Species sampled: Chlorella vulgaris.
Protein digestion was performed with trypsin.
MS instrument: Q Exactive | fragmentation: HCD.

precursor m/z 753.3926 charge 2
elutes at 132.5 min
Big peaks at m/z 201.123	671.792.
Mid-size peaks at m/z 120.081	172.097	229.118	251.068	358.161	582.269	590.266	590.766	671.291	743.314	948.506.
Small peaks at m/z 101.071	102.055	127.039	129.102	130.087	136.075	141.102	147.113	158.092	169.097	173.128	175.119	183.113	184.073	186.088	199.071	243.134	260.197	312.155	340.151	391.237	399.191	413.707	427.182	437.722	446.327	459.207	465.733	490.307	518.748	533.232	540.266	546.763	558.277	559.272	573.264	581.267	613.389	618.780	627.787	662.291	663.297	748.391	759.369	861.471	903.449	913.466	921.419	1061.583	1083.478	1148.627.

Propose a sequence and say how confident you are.
DLESLSIEEVMLK (confident, 99%)

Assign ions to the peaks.
102.055 is E immonium, 129.102 is y1-H2O, 130.087 is y1-NH3, 147.113 is y1, 201.123 is a2, 229.118 is b2, 260.197 is y2, 340.151 is b3-H2O, 358.161 is b3, 391.237 is y3, 427.182 is b4-H2O, 459.207 is internal SIEE, 490.307 is y4, 540.266 is b5-H2O, 558.277 is b5, 748.391 is y6, 861.471 is y7, 948.506 is y8, 1061.583 is y9, 1148.627 is y10